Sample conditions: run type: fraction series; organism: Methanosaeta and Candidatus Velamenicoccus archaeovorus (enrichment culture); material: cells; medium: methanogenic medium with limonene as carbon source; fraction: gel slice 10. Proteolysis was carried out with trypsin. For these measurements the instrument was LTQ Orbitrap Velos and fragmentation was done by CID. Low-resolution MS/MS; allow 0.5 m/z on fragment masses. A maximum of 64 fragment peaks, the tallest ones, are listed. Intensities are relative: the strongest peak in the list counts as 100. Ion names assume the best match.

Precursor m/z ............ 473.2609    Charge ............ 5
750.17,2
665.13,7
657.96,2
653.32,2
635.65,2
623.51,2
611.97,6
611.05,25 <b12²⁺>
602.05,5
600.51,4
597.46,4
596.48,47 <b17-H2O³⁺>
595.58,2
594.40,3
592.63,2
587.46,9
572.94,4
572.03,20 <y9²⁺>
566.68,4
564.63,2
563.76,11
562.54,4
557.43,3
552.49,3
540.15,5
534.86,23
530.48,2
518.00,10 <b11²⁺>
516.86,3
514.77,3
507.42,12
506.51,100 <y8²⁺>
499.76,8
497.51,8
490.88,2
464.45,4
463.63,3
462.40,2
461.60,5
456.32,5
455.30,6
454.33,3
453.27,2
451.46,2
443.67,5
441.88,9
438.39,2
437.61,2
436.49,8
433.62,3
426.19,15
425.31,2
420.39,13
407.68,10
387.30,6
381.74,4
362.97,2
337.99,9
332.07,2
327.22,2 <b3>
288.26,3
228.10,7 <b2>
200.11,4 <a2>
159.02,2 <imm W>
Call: VQVDKPAGAPAWMPDKIWKPK [fairly confident]
Chemical formula: C111H172N28O27S; Precursor error: +0.6 ppm; Share of listed intensity explained: 44%; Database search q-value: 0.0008; Precursor neutral mass: 2361.268 Da